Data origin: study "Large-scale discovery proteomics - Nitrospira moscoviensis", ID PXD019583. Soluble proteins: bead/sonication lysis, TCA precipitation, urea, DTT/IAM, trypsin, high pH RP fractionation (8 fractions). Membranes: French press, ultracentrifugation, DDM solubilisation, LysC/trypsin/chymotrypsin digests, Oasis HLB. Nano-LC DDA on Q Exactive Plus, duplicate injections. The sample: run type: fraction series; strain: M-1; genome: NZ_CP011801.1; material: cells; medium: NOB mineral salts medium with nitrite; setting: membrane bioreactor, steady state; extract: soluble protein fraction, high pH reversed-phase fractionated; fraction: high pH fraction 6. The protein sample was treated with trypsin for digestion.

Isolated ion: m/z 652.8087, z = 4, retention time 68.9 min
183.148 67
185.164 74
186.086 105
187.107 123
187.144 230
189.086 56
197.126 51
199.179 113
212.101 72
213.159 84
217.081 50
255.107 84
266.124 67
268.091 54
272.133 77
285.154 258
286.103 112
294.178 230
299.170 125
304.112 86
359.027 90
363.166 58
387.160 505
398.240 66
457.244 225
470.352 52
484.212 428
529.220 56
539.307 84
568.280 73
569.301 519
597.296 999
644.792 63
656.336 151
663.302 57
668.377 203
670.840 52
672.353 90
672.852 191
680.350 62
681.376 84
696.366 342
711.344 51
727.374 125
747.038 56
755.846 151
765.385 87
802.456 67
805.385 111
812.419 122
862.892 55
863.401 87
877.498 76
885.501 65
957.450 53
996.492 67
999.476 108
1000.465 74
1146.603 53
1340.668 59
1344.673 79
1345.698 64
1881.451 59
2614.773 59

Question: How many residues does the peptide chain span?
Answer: Residue count: 22.

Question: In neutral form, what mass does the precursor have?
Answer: Neutral mass = 4 × (m/z − 1.00728) = 2607.206 Da.

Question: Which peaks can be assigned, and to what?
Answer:
* 294.178 = y2 +FK
* 457.244 = y3 +Y
* 656.336 = y5 +AQ
* 727.374 = y6 +A
* 663.302 = y10(2+)
* 755.846 = y12(2+) +GQ
* 805.385 = y13(2+) +V
* 862.892 = y14(2+) +D
* 272.133 = b2 +DR
* 387.160 = b3 +D
* 484.212 = b4 +P
* 597.296 = b5 +I
* 696.366 = b6 +V
* 999.476 = b9 +STD
* 568.280 = y4-17
* 996.492 = y8-64
* 255.107 = b2-17
* 765.385 = b7-18
* 569.301 = a5
* 185.164 = int(IV-28)
* 186.086 = int(GQ)
* 187.107 = int(VS)
* 189.086 = int(ST)
* 213.159 = int(IV)
* 217.081 = int(TD)
* 266.124 = int(QH)
* 285.154 = int(VGQ)
* 286.103 = int(STD-18)
* 304.112 = int(STD)
* 363.166 = int(AQY)
* 863.401 = y14(2+) isotope

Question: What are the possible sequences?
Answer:
  DRDPIVSTDVGQHQM(+15.99)WAAQYFK - 99%

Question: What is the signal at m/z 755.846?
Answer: m/z 755.846: y12(2+), the last 12 residues (GQHQMWAAQYFK), charge 2+.